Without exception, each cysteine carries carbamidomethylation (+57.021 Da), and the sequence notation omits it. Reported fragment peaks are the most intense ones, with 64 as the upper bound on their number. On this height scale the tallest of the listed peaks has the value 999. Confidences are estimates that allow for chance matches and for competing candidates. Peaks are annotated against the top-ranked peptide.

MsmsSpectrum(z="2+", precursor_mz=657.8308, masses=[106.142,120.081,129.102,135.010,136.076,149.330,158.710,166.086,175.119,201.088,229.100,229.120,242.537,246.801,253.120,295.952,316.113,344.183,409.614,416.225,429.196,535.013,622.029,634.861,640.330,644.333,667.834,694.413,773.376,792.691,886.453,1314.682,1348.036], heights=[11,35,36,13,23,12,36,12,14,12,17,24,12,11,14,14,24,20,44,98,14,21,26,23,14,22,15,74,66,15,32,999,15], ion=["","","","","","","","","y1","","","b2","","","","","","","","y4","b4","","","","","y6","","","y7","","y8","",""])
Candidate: IDAELEEVGPSR
Confidence: good, 90%
Other contenders: none found
PTMs: none; Theoretical neutral mass: 1313.6463 Da; Precursor mass error: +0.6 ppm; Matched intensity: 15%; Cleavages seen: 6 of 11; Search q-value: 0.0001; From protein: Transcription factor TFIIIB component B'' homolog (BDP1, A6H8Y1); Measured neutral mass: 1313.647 Da; Order not fixed by the main ion series: I1-D2, A3-E4, E7-V8, G9-S11

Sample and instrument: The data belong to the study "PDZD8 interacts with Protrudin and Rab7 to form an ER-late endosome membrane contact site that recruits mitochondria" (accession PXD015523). Source organism: Homo sapiens. DSP-crosslinked HCT116 lysates; antibody pull-down on protein G magnetic beads, on-column trypsin digestion, C18 StageTips; 50 cm PepMap column, 140 min gradient, Q Exactive Plus, data-dependent top-10 HCD; MaxQuant/Andromeda peak lists. The sample: strain: HCT116; material: cells; treatment: DSP crosslinking; extract: immunoprecipitation, on-bead tryptic digest. enzyme=trypsin. The instrument used was Q Exactive Plus. Multiply charged fragments may be listed at their singly charged m/z, since the data were charge-deconvoluted.